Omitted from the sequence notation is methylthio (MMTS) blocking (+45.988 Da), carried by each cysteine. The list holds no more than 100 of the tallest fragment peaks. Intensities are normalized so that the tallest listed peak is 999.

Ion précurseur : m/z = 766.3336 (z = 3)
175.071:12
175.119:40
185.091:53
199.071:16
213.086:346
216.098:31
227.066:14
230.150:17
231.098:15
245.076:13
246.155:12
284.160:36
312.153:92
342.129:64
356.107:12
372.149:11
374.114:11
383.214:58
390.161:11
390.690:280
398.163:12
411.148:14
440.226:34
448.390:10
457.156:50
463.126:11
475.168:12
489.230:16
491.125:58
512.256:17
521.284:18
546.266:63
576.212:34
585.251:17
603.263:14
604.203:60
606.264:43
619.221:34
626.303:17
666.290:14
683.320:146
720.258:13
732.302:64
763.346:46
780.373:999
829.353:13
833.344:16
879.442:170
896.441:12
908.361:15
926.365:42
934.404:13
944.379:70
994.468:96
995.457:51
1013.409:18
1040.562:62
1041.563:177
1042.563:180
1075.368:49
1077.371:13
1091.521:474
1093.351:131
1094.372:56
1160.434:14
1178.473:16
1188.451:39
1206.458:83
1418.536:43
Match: EDETKPEDCIPDVPGNEHAR
Match confidence: confident, 99%
PTMs: only the fixed ones
Explained intensity: 76%
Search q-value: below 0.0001
From protein: Retinitis pigmentosa 9 protein (RP9, Q8TA86)
Protein positions: 62-81
Fragment ions: 175.119 y1 +R, 246.155 y2 +A, 383.214 y3 +H, 512.256 y4 +E, 626.303 y5 +N, 683.320 y6 +G, 780.373 y7 +P, 390.690 y7 2+, 879.442 y8 +V, 440.226 y8 2+, 994.468 y9 +D, 1091.521 y10 +P, 546.266 y10 2+, 245.076 b2 +ED, 374.114 b3 +E, 475.168 b4 +T, 603.263 b5 +K, 829.353 b7 +PE, 944.379 b8 +D, 1206.458 b10 +CI, 1418.536 b12 +PD, 666.290 y6-NH3, 763.346 y7-NH3, 489.230 y9-NH3 2+, 227.066 b2-H2O, 356.107 b3-H2O, 457.156 b4-H2O, 585.251 b5-H2O, 926.365 b8-H2O, 1075.368 b9-H2O, 1188.451 b10-H2O, 1178.473 a10, 185.091 int(PD-CO), 213.086 int(PD), 230.150 int(TK), 231.098 int(ET), 312.153 int(PDV), 342.129 int(PED), 398.163 int(PGNE), 491.125 int(PEDC), 606.264 int(PGNEHA)

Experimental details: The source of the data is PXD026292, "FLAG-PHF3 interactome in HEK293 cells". The biological material was derived from Homo sapiens. Recorded for this sample: strain: HEK293T; material: cells (anti-FLAG immunoprecipitate); treatment: empty vector control; time: 48 h after transfection; extract: glycine eluate, trypsin digest. The digest was prepared with trypsin. The fragmentation method was HCD, and the measurements were made on Q Exactive.